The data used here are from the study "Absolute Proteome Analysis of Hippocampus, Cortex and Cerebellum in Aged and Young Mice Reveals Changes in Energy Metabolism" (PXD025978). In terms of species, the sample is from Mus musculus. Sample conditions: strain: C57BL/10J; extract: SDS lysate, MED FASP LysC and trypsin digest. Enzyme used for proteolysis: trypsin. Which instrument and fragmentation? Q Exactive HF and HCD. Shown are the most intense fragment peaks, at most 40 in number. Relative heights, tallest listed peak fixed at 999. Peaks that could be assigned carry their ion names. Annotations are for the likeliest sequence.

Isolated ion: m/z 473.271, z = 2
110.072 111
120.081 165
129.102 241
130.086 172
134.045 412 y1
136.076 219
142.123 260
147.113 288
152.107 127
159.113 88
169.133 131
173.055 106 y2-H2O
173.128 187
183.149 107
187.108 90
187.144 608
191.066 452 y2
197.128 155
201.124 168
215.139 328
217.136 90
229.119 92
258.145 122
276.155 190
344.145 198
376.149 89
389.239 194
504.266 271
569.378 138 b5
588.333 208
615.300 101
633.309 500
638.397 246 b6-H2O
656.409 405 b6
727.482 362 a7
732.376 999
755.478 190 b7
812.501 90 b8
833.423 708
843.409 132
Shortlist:
* LRSIVSVGD (0.99)
Explained intensity: 25% | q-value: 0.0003 | Peptide ends: one end was not made by the enzyme | Order not fixed by the main ion series: L1-V5